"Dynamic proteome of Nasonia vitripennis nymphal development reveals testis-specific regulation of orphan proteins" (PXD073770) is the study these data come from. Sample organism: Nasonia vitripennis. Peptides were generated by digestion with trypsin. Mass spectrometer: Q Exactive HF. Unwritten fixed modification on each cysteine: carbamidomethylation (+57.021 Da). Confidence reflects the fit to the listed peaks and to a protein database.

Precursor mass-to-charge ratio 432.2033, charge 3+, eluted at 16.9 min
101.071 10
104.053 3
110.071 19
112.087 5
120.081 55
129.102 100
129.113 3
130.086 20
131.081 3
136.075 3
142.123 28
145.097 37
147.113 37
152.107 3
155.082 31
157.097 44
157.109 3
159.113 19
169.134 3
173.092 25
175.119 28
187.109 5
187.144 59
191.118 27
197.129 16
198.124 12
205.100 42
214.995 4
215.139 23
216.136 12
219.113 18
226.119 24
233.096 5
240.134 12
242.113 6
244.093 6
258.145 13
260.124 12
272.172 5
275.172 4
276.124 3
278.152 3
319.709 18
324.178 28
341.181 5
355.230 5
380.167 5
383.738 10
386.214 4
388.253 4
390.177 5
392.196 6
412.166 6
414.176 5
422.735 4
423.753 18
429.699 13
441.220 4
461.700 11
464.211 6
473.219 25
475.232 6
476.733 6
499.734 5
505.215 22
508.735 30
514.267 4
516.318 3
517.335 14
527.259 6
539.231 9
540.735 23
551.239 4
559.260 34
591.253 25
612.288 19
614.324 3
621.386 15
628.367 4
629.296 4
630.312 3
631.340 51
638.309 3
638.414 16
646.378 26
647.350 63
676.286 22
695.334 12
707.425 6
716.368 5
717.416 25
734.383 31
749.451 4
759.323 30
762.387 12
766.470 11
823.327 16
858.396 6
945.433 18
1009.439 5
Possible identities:
* ITASVM[+15.9949]HM[+15.9949]GGMK	98%
Mass error: +0.1 ppm; Intensity explained: 41%; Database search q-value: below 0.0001; Neutral mass: 1293.588 Da; Order not shown by the fragments: none
Assignments: 147.113: y1, 278.152: y2, 392.196: y4, 539.231: y5, 676.286: y6, 823.327: y7, 412.166: y7++, 461.700: y8++, 505.215: y9++, 540.735: y10++, 591.253: y11++, 215.139: b2, 129.102: y1-H2O, 130.086: y1-NH3, 475.232: y5-CH4SO, 612.288: y6-CH4SO, 759.323: y7-CH4SO, 380.167: y7-CH4SO++, 858.396: y8-CH4SO, 429.699: y8-CH4SO++, 945.433: y9-CH4SO, 473.219: y9-CH4SO++, 508.735: y10-CH4SO++, 559.260: y11-CH4SO++, 197.129: b2-H2O, 187.144: a2, 240.134: int(ASV-H2O), 242.113: int(TAS-H2O), 258.145: int(ASV), 260.124: int(TAS), 104.053: immonium M, 110.071: immonium H